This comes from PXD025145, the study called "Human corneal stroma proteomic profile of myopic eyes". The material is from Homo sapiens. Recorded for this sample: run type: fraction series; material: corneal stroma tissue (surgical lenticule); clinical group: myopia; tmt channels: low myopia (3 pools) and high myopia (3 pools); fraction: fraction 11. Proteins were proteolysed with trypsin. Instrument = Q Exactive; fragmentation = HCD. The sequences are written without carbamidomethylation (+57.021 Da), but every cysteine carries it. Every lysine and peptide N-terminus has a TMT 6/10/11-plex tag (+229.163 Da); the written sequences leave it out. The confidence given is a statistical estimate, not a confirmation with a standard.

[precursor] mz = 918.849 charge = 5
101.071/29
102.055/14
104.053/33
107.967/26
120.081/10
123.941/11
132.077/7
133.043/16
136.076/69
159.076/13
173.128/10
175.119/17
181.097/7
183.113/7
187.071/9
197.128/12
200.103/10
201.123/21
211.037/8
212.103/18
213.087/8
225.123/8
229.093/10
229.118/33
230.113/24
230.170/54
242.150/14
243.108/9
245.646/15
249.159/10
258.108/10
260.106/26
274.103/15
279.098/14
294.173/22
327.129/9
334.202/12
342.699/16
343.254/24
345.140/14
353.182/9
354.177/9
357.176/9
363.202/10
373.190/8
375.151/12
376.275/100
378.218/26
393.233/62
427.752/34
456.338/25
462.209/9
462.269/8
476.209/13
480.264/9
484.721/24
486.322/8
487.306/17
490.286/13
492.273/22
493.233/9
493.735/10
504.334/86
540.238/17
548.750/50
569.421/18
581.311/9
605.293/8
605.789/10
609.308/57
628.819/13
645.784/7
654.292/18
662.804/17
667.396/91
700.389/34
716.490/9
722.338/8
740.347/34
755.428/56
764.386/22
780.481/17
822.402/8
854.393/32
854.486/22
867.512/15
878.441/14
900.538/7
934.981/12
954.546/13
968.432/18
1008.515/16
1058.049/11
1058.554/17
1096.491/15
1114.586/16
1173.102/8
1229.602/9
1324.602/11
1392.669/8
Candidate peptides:
1. YSEMNNQIDIMQLQAAQTVTQTSADAIYDCSSLYQK isolated at M+3 (likely)
Observed mass: 4589.209 Da (M+3 peak)
Annotated peaks: 376.275 = y1, 667.396 = y3, 504.334 = y2, 136.076 = immonium Y, 393.233 = b1, 609.308 = b3, 230.170 = tag ion, 740.347 = b4, 104.053 = immonium M, 854.393 = b5, 101.071 = immonium Q, 968.432 = b6, 487.306 = y2-NH3, 780.481 = y4, 133.043 = immonium C(cam), 274.103 = int SAD, 1096.491 = b7, 867.512 = y5, 345.140 = int SADA, 102.055 = immonium E, 954.546 = y6, 375.151 = int TSAD, 334.202 = y3++, 1324.602 = b9, 258.108 = int ADA, 480.264 = b2, 357.176 = int QID, 1229.602 = y8, 581.311 = a3, 1392.669 = y9, 486.322 = y2-H2O, 373.190 = int IMQ, 722.338 = b4-H2O